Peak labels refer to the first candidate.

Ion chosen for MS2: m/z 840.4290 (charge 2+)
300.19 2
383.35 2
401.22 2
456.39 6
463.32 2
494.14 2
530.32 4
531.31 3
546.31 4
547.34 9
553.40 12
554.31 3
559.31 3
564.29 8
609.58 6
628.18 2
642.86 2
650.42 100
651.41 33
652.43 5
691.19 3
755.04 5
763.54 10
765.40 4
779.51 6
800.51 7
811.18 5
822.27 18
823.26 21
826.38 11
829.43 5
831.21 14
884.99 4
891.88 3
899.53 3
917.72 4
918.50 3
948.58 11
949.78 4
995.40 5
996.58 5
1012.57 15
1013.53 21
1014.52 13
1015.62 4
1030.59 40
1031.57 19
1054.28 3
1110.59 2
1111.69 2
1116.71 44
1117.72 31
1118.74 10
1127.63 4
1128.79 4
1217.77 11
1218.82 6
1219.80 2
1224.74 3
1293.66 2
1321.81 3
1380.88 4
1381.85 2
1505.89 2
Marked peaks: 456.39 (y4), 553.40 (y5 +P), 650.42 (y6 +P), 763.54 (y7 +L), 948.58 (y9 +GQ), 1116.71 (y11 +PA), 1217.77 (y12 +T), 609.58 (y12++), 1380.88 (y13 +Y), 691.19 (y13++), 755.04 (y14++ +Q), 300.19 (b3 +GNQ), 463.32 (b4 +Y), 564.29 (b5 +T), 1030.59 (b10), 1127.63 (b11 +P), 1224.74 (b12 +P), 1321.81 (b13 +P), 1505.89 (b15 +PS), 546.31 (b5-H2O), 547.34 (b5-NH3), 899.53 (b9-H2O), 1012.57 (b10-H2O), 1013.53 (b10-NH3), 1110.59 (b11-NH3), 831.21 (precursor-H2O++), 554.31 (y5 isotope), 651.41 (y6 isotope), 949.78 (y9 isotope), 1014.52 (b10-NH3 isotope), 1031.57 (b10 isotope), 1117.72 (y11 isotope), 1218.82 (y12 isotope), 1381.85 (y13 isotope)
Putative peptide: GNQYTPAGQLPPPPSR - 99%
Intensity explained: 75%
Neutral mass: 1678.843 Da
Peptide ends: one end was not made by the enzyme
Order taken from the database: G1-N2, P6-A7, G8-Q9, P14-S15

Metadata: Biological source: Arabidopsis thaliana. The proteins underwent trypsin digestion. The experiment used LTQ Orbitrap Velos as its mass spectrometer. Fragment masses are of low resolution, good to about 0.5 m/z.